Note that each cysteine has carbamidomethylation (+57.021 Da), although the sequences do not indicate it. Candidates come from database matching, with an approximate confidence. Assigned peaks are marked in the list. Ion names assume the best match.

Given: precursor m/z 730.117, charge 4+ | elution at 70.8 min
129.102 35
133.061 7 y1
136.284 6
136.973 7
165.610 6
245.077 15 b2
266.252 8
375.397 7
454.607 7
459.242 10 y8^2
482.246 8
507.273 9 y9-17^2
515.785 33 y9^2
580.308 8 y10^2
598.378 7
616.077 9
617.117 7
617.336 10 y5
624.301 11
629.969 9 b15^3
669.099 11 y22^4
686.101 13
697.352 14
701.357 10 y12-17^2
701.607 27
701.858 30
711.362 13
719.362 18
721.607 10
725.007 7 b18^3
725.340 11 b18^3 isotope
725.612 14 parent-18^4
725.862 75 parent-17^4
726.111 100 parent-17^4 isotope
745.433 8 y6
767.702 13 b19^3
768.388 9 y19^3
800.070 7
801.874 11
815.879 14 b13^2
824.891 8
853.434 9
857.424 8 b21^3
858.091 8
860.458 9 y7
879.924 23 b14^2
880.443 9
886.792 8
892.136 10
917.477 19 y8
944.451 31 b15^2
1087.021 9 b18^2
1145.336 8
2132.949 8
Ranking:
- DEVDRLQTEREQMKELGDKLRQSN (prob. 90%)
Mods: none
Chemical formula: C118H201N39O45S
Matched intensity: 59%
Bonds covered: 11 of 23
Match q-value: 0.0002
Source protein: Rab GTPase-binding effector protein 1 isoform X1 (LOC113502180, A0A7E5WFD3)
Organism: Trichoplusia ni
Precursor neutral mass: 2916.439 Da

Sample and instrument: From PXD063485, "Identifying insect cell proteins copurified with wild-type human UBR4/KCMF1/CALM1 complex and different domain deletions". Material from Trichoplusia ni was analysed. Sample conditions: strain: High Five cells; material: purified recombinant human UBR4/KCMF1/CALM1 complex with copurified insect proteins; extract: HisTrap affinity and size-exclusion purification. For digestion, Asp-N was used. Precursors were fragmented using HCD; instrument: Orbitrap Exploris 480.